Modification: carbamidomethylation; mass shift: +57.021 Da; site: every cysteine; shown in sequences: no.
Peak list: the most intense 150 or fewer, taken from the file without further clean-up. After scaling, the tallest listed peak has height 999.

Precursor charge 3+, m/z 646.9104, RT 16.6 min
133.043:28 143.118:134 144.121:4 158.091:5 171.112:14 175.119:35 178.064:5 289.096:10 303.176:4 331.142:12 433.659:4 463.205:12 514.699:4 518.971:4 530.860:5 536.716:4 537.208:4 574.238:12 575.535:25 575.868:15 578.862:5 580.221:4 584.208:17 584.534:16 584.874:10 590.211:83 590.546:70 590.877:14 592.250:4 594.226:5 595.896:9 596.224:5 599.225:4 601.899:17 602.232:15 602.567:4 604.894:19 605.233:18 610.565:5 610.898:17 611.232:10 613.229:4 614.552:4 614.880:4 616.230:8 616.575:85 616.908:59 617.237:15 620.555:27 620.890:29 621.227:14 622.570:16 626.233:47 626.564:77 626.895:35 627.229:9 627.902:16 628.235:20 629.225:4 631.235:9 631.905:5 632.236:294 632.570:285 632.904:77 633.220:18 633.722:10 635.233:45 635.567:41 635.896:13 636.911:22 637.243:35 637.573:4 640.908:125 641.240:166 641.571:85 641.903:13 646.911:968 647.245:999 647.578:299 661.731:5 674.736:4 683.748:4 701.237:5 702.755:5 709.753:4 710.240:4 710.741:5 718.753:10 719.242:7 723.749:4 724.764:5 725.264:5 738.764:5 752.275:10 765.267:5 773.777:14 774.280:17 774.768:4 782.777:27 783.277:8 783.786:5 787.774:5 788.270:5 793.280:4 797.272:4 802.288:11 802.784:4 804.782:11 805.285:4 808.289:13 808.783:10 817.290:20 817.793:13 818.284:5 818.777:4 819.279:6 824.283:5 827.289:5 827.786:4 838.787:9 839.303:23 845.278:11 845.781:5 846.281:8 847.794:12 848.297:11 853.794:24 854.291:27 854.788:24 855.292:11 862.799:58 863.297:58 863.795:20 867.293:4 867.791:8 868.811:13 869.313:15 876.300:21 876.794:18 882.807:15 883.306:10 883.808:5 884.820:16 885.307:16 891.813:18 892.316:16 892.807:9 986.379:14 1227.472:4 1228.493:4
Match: no confident match

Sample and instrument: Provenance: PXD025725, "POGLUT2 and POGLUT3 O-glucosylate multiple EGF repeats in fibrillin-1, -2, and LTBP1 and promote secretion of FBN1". This sample is of Homo sapiens origin. Sample details: strain: HEK293T; material: recombinant protein purified from conditioned medium; genotype: wild type; protein: FBN2 C-terminal fragment. The protease here was trypsin. Fragmentation by HCD; spectra measured on Q Exactive.